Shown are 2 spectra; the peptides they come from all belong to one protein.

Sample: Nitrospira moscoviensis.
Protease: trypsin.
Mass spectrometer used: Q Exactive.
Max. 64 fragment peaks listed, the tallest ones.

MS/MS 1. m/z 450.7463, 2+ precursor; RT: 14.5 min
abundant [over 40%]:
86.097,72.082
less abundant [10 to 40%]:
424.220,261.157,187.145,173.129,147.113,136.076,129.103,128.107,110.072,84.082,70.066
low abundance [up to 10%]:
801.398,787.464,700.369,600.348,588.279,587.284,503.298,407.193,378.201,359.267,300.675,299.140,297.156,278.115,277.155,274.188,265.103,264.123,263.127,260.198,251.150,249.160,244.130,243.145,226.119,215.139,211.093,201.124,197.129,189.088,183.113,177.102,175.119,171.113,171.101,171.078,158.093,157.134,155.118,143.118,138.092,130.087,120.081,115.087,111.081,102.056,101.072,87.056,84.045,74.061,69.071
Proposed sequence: VTLYYNK
Est. probability: 99%
Ion assignments:
- 147.113: y1
- 261.157: y2
- 424.220: y3
- 587.284: y4
- 700.369: y5
- 201.124: b2
- 129.103: y1-H2O
- 130.087: y1-NH3
- 243.145: y2-H2O
- 244.130: y2-NH3
- 407.193: y3-NH3
- 183.113: b2-H2O
- 173.129: a2
- 187.145: int TL-CO
- 197.129: int TL-H2O
- 215.139: int TL
- 249.160: int LY-CO
- 277.155: int LY
- 278.115: int YN
- 378.201: int TLY
- 72.082: immonium V
- 74.061: immonium T
- 84.082: immonium K-NH3
- 86.097: immonium L/I
- 87.056: immonium N
- 136.076: immonium Y

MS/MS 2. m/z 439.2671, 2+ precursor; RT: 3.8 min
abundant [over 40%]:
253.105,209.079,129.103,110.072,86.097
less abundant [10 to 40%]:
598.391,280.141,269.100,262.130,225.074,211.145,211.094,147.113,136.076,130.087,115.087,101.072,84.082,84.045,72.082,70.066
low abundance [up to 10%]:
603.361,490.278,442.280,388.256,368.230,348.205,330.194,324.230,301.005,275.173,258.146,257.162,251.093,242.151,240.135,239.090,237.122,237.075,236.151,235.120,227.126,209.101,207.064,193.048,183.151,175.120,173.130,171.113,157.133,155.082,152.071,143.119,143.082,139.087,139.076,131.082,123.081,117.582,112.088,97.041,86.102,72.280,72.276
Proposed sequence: AAHPLLQK
Est. probability: 99%
Ion assignments:
- 147.113: y1
- 275.173: y2
- 388.256: y3
- 598.391: y5
- 368.230: y6++
- 143.082: b2
- 280.141: b3
- 490.278: b5
- 603.361: b6
- 129.103: y1-H2O
- 130.087: y1-NH3
- 257.162: y2-H2O
- 258.146: y2-NH3
- 262.130: b3-H2O
- 115.087: a2
- 324.230: int PLL
- 348.205: int HPL
- 70.066: immonium P
- 84.045: immonium Q-NH3
- 84.082: immonium K-NH3
- 86.097: immonium L/I
- 101.072: immonium Q
- 110.072: immonium H

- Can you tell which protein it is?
  ATP synthase gamma chain (atpG, A0A0K2G6Y5).

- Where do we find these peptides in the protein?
  AAHPLLQK (63-70), VTLYYNK (265-271).

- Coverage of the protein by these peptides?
  5% coverage, from 15 of 292 residues.